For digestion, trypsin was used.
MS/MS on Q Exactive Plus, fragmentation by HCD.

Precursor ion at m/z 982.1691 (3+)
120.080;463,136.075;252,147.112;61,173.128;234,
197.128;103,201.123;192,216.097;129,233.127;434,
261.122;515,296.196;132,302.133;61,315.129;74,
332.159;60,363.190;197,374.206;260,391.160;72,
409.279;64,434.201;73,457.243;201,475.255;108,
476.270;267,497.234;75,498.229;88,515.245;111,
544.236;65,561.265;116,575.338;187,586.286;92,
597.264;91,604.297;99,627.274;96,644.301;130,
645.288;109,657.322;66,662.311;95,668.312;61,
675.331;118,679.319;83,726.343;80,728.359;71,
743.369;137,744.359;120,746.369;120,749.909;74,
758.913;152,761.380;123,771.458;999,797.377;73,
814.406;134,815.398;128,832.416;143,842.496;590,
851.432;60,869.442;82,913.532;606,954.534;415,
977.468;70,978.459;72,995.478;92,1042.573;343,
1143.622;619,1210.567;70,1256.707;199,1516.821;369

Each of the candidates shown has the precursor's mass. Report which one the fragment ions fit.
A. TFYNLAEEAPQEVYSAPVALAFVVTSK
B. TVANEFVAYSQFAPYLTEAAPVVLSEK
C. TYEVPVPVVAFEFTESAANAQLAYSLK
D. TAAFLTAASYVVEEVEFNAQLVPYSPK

Candidate B, TVANEFVAYSQFAPYLTEAAPVVLSEK. Totals of matched b and y ions: 1 for A, 19 for B, 1 for C and 1 for D.

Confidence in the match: 0.99
Fragment annotation: 771.458 (y7); 1143.622 (y11); 913.532 (y9); 842.496 (y8); 261.122 (internal PY); 120.080 (imm F); 233.127 (internal PY-CO); 1516.821 (y14); 1042.573 (y10); 476.270 (y4); 374.206 (internal PYL); 136.075 (imm Y); 173.128 (a2); 1256.707 (y12); 363.190 (y3); 201.123 (b2); 575.338 (y5); 758.913 (y14++); 832.416 (b8); 743.369 (b7-H2O); 814.406 (b8-H2O); 296.196 (internal PVV); 644.301 (b6-H2O); 216.097 (internal SQ); 815.398 (b8-NH3); 761.380 (b7); 744.359 (b7-NH3); 675.331 (internal PYLTEA); 515.245 (b5); 645.288 (b6-NH3); 475.255 (internal PYLT); 197.128 (internal PV); 604.297 (internal PYLTE); 662.311 (b6); 995.478 (b9); 497.234 (b5-H2O); 749.909 (y14-H2O++); 315.129 (internal ANE); 434.201 (internal SQFA); 978.459 (b9-NH3); 391.160 (internal NEF); 977.468 (b9-H2O); 1210.567 (b11); 409.279 (internal PVVL); 302.133 (internal TEA); 147.112 (y1); 332.159 (internal APY)